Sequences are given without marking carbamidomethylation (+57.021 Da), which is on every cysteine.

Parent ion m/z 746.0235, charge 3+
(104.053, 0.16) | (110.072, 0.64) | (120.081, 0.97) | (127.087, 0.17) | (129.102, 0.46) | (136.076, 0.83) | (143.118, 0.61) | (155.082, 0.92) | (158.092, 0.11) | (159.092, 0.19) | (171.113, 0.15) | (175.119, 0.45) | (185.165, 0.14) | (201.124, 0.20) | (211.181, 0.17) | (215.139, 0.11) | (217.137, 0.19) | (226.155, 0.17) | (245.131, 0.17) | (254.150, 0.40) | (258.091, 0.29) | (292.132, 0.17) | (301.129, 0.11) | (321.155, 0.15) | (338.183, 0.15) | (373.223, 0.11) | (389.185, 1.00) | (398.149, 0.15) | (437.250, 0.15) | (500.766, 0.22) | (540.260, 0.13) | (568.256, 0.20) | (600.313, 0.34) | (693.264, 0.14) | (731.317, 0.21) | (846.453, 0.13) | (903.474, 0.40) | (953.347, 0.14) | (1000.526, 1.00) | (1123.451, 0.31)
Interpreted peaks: 175.119 y1 +R, 338.183 y2 +Y, 437.250 y3 +V, 600.313 y4 +Y, 846.453 y6 +VF, 903.474 y7 +G, 1000.526 y8 +P, 500.766 y8²⁺, 171.113 b2 +GI, 568.256 b5 +MEH, 731.317 b6 +Y, 1123.451 b9 +YND, 158.092 y1-NH3, 321.155 y2-NH3, 143.118 a2, 540.260 a5, 127.087 int(PG-CO), 155.082 int(PG), 217.137 int(IM-CO), 245.131 int(IM), 254.150 int(PGV), 301.129 int(HY), 398.149 int(MEH), 104.053 imm M, 110.072 imm H, 120.081 imm F, 136.076 imm Y
Candidate: GIMEHYYNDLPGVFYVYR
Reliability: 99%
Modifications: none; Chemical formula: C106H146N24O28S; Calculated mass: 2235.0459 Da; Mass error: +1.2 ppm; Share of listed intensity explained: 74%; Observed mass: 2235.049 Da; Order not fixed by the main ion series: G1-I2, M3-H5, Y7-D9, V13-F14

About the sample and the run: Species: Macrostomum lignano. Sample details: strain: DV1. The digest was prepared with trypsin. Fragmentation by HCD; spectra measured on Q Exactive.